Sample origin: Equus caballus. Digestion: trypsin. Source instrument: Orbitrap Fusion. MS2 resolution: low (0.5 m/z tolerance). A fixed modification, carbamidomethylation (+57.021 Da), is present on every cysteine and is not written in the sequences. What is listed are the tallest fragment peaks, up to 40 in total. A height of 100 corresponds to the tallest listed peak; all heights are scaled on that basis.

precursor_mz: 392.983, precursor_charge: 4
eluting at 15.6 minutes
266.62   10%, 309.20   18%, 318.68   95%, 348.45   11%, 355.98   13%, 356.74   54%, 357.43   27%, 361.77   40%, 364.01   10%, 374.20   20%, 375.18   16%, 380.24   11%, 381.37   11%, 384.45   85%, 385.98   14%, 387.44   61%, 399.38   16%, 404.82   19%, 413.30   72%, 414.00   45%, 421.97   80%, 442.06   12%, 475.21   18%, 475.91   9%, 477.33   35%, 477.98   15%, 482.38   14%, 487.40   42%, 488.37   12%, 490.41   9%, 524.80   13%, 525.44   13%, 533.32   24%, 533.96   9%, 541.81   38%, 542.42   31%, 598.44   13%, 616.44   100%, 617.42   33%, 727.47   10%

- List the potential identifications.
  KRVEAQLQELQVK
Certainty: confident
Alternative assignments: none found

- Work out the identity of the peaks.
  616.44	y5
318.68	b8^3
384.45	b3
413.30	b7^2
356.74	b6^2
487.40	y4
361.77	b9^3
541.81	b9^2
477.33	b8^2
617.42	y5 13C
374.20	y3
598.44	b10^2 or y5-18
488.37	y4 13C

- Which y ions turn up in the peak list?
  y3, y4 and y5.